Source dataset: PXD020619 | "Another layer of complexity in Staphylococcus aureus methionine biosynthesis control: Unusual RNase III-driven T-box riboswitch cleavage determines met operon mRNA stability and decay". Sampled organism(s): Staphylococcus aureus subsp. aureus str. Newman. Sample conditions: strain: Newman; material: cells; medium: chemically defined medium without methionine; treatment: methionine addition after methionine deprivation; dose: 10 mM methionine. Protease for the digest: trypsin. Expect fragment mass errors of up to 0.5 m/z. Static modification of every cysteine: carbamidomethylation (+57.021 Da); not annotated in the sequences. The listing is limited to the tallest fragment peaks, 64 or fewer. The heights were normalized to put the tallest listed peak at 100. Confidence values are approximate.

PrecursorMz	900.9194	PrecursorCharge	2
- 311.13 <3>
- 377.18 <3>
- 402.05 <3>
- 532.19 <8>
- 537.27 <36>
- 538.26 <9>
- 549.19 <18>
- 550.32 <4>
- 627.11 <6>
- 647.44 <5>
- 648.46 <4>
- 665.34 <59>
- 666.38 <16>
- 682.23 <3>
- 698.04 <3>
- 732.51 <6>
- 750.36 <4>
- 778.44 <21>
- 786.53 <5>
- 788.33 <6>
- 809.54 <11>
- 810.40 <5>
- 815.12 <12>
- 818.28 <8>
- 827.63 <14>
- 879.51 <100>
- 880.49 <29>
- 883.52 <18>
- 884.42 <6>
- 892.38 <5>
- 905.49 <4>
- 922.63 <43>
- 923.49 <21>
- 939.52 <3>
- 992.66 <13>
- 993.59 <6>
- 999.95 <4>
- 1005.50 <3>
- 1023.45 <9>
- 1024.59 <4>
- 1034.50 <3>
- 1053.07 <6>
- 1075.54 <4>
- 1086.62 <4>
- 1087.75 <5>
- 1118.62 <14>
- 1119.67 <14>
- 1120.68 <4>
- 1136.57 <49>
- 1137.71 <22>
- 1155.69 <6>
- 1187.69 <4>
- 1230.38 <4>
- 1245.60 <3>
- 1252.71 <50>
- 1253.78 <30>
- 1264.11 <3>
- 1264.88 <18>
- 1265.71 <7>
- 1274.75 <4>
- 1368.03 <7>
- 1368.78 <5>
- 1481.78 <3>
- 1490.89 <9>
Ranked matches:
#1 GDFNDPYITLKPEYE (near certain, 99%)
Mods: none
Molecular formula: C83H117N17O28
Calculated mass: 1799.8254 Da
Share of listed intensity explained: 79%
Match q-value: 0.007
Protein's organism: Staphylococcus aureus
Neutral mass: 1799.824 Da
Order not shown by the fragments: G1-D2, N4-D5, P12-E13
Annotated peaks: 311.13 = y2; 537.27 = y4; 665.34 = y5; 778.44 = y6; 879.51 = y7; 992.66 = y8; 1155.69 = y9; 1252.71 = y10; 627.11 = y10++; 1481.78 = y12; 815.12 = y13++; 549.19 = b5; 809.54 = b7; 922.63 = b8; 1023.45 = b9; 1136.57 = b10; 1490.89 = b13; 827.63 = b14++; 647.44 = y5-H2O; 532.19 = b5-NH3; 905.49 = b8-NH3; 1005.50 = b9-H2O; 1118.62 = b10-H2O; 538.26 = y4 iso1; 550.32 = b5 iso1; 666.38 = y5 iso1; 810.40 = b7 iso1; 880.49 = y7 iso1; 923.49 = b8 iso1; 993.59 = y8 iso1; 1024.59 = b9 iso1; 1137.71 = b10 iso1; 1253.78 = y10 iso1